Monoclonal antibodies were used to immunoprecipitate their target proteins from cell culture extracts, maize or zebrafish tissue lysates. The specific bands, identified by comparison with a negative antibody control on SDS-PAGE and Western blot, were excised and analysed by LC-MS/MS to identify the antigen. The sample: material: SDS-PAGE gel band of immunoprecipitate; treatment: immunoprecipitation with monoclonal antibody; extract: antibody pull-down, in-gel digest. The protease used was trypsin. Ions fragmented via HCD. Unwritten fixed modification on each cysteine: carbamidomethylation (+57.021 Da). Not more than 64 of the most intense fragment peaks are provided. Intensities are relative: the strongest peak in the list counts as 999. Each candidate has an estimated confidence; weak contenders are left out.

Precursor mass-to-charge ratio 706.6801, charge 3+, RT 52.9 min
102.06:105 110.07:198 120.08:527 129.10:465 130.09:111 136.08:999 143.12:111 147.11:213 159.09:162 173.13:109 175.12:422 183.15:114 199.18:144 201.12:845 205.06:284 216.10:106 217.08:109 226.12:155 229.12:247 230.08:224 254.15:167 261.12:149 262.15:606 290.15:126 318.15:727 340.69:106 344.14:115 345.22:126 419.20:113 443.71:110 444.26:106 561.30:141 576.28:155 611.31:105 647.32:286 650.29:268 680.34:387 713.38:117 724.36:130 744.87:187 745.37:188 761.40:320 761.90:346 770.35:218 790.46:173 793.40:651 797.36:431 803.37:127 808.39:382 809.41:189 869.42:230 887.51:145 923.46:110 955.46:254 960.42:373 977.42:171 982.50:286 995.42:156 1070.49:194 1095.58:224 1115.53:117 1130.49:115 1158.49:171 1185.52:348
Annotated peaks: 102.06 = E immonium | 110.07 = H immonium | 129.10 = y1-H2O | 130.09 = y1-NH3 | 136.08 = Y immonium | 143.12 = a2 | 147.11 = y1 | 201.12 = y2-NH3 | 254.15 = b3-CH4SO | 290.15 = a3 | 318.15 = b3 | 419.20 = b4 | 744.87 = y12++ | 745.37 = y12++ iso1 | 761.40 = y13-CH4SO++ | 761.90 = y13-CH4SO++ iso1 | 793.40 = y13++ | 809.41 = y7-CH4SO | 1115.53 = y9
Peptide call: LGM[Oxidation]TNPPYILEHLEEM[Oxidation]AK
Confidence: fairly high, 90%
Modified residues: oxidation on M3 and oxidation on M16
Precursor error: +0.5 ppm
Backbone bonds with an ion: 6 of 17
Neutral mass: 2117.018 Da
Order not fixed by the main ion series: L1-M3, P7-I9, L10-A17
Looks chimeric with: RFDIDSCTYYFSWDSR [z=3] - 175.12 = y1 | 262.15 = y2 | 647.32 = b5 | 650.29 = y5 | 797.36 = y6 | 960.42 = y7 | 995.42 = b8 | 1158.49 = b9